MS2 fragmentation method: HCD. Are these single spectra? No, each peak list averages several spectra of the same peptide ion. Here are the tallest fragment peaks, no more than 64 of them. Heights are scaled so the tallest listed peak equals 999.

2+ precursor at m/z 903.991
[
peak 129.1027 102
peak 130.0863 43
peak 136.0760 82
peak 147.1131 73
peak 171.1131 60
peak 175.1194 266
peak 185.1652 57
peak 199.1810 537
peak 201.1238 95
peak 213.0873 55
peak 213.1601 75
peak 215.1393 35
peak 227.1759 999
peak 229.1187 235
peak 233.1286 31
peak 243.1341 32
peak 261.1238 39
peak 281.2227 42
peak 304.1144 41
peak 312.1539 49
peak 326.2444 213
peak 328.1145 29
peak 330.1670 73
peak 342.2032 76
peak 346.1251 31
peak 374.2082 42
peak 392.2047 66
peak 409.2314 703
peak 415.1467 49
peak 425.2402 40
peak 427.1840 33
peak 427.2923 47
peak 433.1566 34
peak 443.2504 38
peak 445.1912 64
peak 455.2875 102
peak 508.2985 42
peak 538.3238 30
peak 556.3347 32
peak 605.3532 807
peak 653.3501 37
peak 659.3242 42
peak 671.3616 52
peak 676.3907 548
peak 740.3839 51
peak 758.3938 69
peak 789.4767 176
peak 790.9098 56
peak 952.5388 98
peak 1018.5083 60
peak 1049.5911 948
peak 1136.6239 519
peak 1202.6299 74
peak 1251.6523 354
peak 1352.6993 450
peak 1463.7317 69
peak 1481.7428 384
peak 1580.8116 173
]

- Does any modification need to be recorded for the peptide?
  No, there is none to report.

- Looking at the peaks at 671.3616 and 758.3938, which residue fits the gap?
  For a gap of 87.0322, the match is serine (S), with residue mass 87.0320.

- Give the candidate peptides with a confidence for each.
  1. LLVETDSPYLAPVPHR [secure]

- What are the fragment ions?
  {"227.1759": "b2", "1049.5911": "y9", "605.3532": "y5", "409.2314": "y3", "676.3907": "y6", "199.1810": "a2", "1136.6239": "y10", "1352.6993": "y12", "1481.7428": "y13", "1251.6523": "y11", "175.1194": "y1", "229.1187": "int VE", "326.2444": "b3", "789.4767": "y7", "1580.8116": "y14", "455.2875": "b4", "952.5388": "y8", "201.1238": "int VE-CO", "136.0760": "imm(Y)", "342.2032": "int LVE", "213.1601": "int LV", "1202.6299": "b11", "330.1670": "int VET", "758.3938": "b7", "1463.7317": "y13-H2O", "392.2047": "y3-NH3", "445.1912": "int VETD", "1018.5083": "b9", "185.1652": "int LV-CO", "790.9098": "y14(2+)", "671.3616": "b6", "740.3839": "b7-H2O", "312.1539": "int VET-H2O", "427.2923": "a4", "508.2985": "y4", "374.2082": "int PYL", "304.1144": "int TDS", "261.1238": "int PY", "443.2504": "int LVET", "653.3501": "b6-H2O", "433.1566": "int ETDS", "556.3347": "b5", "346.1251": "int ETD", "233.1286": "int PY-CO", "538.3238": "b5-H2O", "328.1145": "int ETD-H2O"}

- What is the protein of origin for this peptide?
  Uncharacterized metal-dependent hydrolase YcfH (ycfH, P0AFQ7), residues 200 to 215.

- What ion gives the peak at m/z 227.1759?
  The peak at m/z 227.1759 is b2: the first 2 residues (LL), charge 1+.

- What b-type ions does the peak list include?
  b2, b3, b4, b5, b6, b7, b9 and b11.